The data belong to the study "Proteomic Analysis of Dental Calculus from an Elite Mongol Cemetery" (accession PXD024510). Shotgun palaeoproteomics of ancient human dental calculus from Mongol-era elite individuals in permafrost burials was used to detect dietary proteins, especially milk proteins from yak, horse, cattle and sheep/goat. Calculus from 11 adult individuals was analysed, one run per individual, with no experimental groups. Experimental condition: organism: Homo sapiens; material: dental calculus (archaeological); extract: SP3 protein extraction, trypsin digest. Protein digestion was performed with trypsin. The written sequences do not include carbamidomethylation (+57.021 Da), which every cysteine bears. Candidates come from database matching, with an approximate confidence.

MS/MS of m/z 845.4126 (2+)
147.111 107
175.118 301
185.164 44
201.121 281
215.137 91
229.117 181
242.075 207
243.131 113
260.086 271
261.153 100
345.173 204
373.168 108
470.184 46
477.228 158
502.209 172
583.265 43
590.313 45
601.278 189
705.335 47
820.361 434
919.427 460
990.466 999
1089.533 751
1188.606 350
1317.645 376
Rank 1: GSDIEVVAVN(deam)DLTDNK [almost certain]
Modifications: deamidation on N10
Formula: C70H116N18O30
Explained intensity: 94%
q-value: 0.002
Precursor neutral mass: 1688.811 Da
Stretches of unproven order: G1-D3, T13-D14
Labelled peaks: y1+ (147.111), int(DI-CO) (201.121), int(LT) (215.137), int(DI) (229.117), b3-H2O+ (242.075), int(IE) (243.131), b3+ (260.086), y2+ (261.153), a4+ (345.173), b4+ (373.168), y4+ (477.228), b5+ (502.209), b6-H2O+ (583.265), y5+ (590.313), b6+ (601.278), y6+ (705.335), y7+ (820.361), y8+ (919.427), y9+ (990.466), y10+ (1089.533), y11+ (1188.606), y12+ (1317.645)